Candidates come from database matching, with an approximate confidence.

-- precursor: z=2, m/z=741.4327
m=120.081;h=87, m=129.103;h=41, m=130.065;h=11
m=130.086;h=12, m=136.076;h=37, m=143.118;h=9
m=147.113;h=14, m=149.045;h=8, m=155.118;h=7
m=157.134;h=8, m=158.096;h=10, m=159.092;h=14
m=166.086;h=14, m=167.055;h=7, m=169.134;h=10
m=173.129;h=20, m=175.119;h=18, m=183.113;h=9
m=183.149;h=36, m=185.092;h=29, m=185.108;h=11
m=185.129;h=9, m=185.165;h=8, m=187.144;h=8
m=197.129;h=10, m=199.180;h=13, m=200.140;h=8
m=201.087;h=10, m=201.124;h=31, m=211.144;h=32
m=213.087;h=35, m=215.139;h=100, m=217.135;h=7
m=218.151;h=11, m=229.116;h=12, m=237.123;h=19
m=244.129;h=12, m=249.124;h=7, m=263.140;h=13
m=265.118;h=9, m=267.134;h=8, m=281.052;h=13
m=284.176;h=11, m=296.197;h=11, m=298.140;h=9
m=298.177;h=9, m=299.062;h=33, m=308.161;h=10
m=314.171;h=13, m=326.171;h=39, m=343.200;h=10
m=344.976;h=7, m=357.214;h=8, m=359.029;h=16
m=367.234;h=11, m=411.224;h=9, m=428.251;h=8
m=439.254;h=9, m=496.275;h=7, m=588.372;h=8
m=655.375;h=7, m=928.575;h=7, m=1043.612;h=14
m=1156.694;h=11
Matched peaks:
147.113: y1+
218.151: y2+
588.372: y6+
928.575: y9+
1043.612: y10+
1156.694: y11+
213.087: b2+
326.171: b3+
439.254: b4+
129.103: y1-H2O+
130.086: y1-NH3+
200.140: y2-H2O+
201.124: y2-NH3+
308.161: b3-H2O+
185.092: a2+
298.177: a3+
428.251: int(LNIS)
Peptide: DPILDLNISLAVAK, probability 0.99
Molecular formula: C67H116N16O21; Calculated mass: 1480.8501 Da; Mass error: +0.5 ppm; Share of listed intensity explained: 28%; Backbone bonds with an ion: 7 of 13; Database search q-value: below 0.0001; Source protein: Na(+)/H(+) exchange regulatory cofactor NHE-RF1 (Nherf1, P70441); Location: 315-328; Termini: one end was not made by the enzyme; Order not fixed by the main ion series: D1-P2, L6-I8, S9-V12

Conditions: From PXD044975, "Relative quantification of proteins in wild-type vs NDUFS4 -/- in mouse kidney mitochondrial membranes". This sample is of Mus musculus origin. The sample: material: kidney mitochondrial membranes; genotype: Ndufs4 knockout (-/-); health: Leigh syndrome model; time: age 4-5 weeks. The proteins were cleaved with trypsin. Mass spectrometer Q Exactive HF, fragmentation HCD.